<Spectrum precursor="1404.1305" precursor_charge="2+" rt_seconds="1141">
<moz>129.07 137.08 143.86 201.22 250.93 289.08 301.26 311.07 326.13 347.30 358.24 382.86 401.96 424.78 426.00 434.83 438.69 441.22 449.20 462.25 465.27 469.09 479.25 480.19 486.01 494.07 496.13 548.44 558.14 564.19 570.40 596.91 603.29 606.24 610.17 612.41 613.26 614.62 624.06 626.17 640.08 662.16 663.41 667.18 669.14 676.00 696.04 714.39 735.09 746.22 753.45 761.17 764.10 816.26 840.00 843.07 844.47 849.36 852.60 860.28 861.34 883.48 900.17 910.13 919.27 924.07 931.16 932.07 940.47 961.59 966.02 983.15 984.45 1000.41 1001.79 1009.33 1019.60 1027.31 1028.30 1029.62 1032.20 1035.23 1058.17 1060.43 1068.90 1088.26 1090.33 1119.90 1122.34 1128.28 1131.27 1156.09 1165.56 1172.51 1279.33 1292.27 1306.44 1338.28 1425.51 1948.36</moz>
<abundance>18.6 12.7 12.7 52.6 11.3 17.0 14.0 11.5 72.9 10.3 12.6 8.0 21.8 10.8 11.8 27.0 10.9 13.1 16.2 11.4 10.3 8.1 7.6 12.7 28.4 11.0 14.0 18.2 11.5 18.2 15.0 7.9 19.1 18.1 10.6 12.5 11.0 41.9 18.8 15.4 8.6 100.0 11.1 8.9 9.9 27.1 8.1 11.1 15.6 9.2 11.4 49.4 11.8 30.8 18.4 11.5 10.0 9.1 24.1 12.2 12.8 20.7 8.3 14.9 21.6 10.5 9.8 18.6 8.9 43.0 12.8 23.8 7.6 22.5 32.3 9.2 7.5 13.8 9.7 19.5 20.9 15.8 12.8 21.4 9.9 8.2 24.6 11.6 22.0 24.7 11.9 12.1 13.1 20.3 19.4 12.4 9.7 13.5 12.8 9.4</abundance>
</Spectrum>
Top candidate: MPPC(+57.02)ATSADEAGSGGGSGGAGATVVNNSSLK (prob. 90%)
Molecular formula: C111H183N35O46S2
Precursor error: -1.2 ppm
Explained intensity: 28%
Bonds covered: 12 of 30
Neutral mass: 2806.246 Da
Order taken from the database: M1-P3, A5-A8, G12-A22, N27-S28, S29-K31
Fragment annotation: 662.16 = y6; 326.13 = b3; 201.22 = a2; 761.17 = y7; 961.59 = y9; 816.26 = b8; 486.01 = b4; 1060.43 = b10; 129.07 = y1-H2O; 548.44 = y5; 860.28 = y8; 1131.27 = b11; 347.30 = y3; 931.16 = b9; 640.08 = b6-H2O

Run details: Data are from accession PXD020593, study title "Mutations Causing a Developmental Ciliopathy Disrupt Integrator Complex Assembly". The study covers Drosophila melanogaster and Homo sapiens. The enzyme used for digestion was trypsin. The spectra were recorded on Orbitrap Fusion. Fragment masses are of low resolution, good to about 0.5 m/z.